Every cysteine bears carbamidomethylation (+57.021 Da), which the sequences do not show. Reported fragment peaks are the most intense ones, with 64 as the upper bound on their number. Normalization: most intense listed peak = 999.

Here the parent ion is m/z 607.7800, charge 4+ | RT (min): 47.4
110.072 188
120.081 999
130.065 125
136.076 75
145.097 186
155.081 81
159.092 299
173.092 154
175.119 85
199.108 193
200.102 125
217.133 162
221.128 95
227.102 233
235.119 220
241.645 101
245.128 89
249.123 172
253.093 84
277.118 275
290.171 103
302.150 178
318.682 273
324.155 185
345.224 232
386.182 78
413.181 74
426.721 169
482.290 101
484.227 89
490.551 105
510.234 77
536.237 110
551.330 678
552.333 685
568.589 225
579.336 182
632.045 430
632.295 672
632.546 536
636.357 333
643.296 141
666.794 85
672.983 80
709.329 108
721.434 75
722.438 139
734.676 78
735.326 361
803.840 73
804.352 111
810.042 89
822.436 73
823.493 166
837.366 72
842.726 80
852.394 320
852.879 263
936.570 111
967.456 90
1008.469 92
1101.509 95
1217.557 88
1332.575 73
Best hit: PEWAQLPHHDSYDSEGPHGLR
Estimated confidence: 99%
Elemental formula: C107H150N32O34 | Theoretical neutral mass: 2427.0992 Da | Precursor mass error: -3.4 ppm | Organism: Homo sapiens | Precursor neutral mass: 2427.091 Da | Residues whose order the peaks leave open: P1-E2, A4-L6, S11-Y12, S14-E15, G19-L20
Ion assignments:
110.072 188 imm H
120.081 999 n/a
130.065 125 n/a
136.076 75 imm Y
145.097 186 n/a
155.081 81 n/a
159.092 299 imm W
173.092 154 n/a
175.119 85 y1
199.108 193 a2
200.102 125 n/a
217.133 162 n/a
221.128 95 n/a
227.102 233 b2
235.119 220 n/a
241.645 101 y4 2+
245.128 89 n/a
249.123 172 n/a
253.093 84 n/a
277.118 275 n/a
290.171 103 y5 2+
302.150 178 n/a
318.682 273 y6 2+
324.155 185 n/a
345.224 232 y3
386.182 78 WAQ internal
413.181 74 b3
426.721 169 y8 2+
482.290 101 n/a
484.227 89 n/a
490.551 105 y13 3+
510.234 77 n/a
536.237 110 y14 3+
551.330 678 n/a
552.333 685 n/a
568.589 225 y15 3+
579.336 182 y5
632.045 430 n/a
632.295 672 n/a
632.546 536 n/a
636.357 333 y6
643.296 141 n/a
666.794 85 y12 2+
672.983 80 n/a
709.329 108 n/a
721.434 75 n/a
722.438 139 n/a
734.676 78 y19 3+
735.326 361 y13 2+
803.840 73 n/a
804.352 111 n/a
810.042 89 parent 3+
822.436 73 n/a
823.493 166 n/a
837.366 72 n/a
842.726 80 n/a
852.394 320 n/a
852.879 263 n/a
936.570 111 n/a
967.456 90 y9
1008.469 92 y18 2+
1101.509 95 y19 2+
1217.557 88 y11
1332.575 73 y12

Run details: Source organism: Homo sapiens. Fragmentation method: HCD.